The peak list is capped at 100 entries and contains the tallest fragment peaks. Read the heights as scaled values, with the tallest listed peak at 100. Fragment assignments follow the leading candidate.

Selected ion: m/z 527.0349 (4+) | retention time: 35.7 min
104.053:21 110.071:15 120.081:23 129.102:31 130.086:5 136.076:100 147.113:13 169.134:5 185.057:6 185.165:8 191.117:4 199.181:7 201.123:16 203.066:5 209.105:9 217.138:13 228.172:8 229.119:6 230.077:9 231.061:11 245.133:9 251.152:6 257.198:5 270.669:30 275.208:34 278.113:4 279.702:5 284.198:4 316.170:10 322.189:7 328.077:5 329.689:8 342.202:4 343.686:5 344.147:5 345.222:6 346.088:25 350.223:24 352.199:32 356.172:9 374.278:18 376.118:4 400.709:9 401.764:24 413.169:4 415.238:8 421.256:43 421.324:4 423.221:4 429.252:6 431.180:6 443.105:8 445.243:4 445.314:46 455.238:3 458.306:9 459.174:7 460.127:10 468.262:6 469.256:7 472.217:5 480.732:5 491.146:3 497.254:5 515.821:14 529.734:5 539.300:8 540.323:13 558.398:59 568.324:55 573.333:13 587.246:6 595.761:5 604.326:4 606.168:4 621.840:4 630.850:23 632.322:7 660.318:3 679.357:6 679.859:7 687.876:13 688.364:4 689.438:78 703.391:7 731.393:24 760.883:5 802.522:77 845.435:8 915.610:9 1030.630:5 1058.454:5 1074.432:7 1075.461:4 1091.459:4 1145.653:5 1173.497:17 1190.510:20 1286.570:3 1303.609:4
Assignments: 147.11 y1 +K, 275.21 y2 +K, 374.28 y3 +V, 445.31 y4 +A, 558.40 y5 +L, 279.70 y5(2+), 689.44 y6 +M, 345.22 y6(2+), 802.52 y7 +L, 401.76 y7(2+), 915.61 y8 +I, 458.31 y8(2+), 1030.63 y9 +D, 515.82 y9(2+), 1145.65 y10 +D, 573.33 y10(2+), 630.85 y11(2+) +D, 687.88 y12(2+) +N, 350.22 b3 +VIH, 421.26 b4 +A, 568.32 b5 +F, 731.39 b6 +Y, 845.44 b7 +N, 423.22 b7(2+), 480.73 b8(2+) +D, 1190.51 b10 +DD, 595.76 b10(2+), 1303.61 b11 +I, 129.10 y1-H2O, 130.09 y1-NH3, 257.20 y2-H2O, 621.84 y11-H2O(2+), 679.36 y12-NH3(2+), 760.88 y13-NH3(2+), 472.22 b8-NH3(2+), 1058.45 b9-NH3, 529.73 b9-NH3(2+), 1173.50 b10-NH3, 587.25 b10-NH3(2+), 1286.57 b11-NH3, 185.17 a2, 703.39 a6, 201.12 int. DI-CO, 203.07 int. DD-CO, 209.11 int. HA, 217.14 int. LM-CO, 228.17 int. VK, 229.12 int. DI, 230.08 int. ND, 231.06 int. DD, 245.13 int. LM, 251.15 int. IH, 278.11 int. YN, 284.20 int. LAV, 316.17 int. MLA, 322.19 int. IHA, 342.20 int. DIL, 344.15 int. DDI, 346.09 int. DDD, 356.17 int. HAF, 415.24 int. MLAV, 429.25 int. LMLA, 459.17 int. DDDI, 469.26 int. IHAF, 104.05 imm. M, 110.07 imm. H, 120.08 imm. F, 136.08 imm. Y, 679.86 y12-NH3(2+)+i
Possible peptides:
1. VIHAFYNDDDILMLAVKK, 0.99
Modified residues: none; Elemental formula: C97H153N23O27S; Mass error: +3.7 ppm; Bond coverage: 15 of 17; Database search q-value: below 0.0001; Species: Cellulophaga lytica

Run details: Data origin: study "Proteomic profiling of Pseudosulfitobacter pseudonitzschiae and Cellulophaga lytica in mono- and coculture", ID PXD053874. Species in the dataset: Cellulophaga lytica and Pseudosulfitobacter pseudonitzschiae. Conditions of this sample: material: cells from agar colonies; medium: RMAR agar (1.2% agar). The digest was prepared with trypsin. The spectra come from Orbitrap Exploris 480, and fragmentation was by HCD.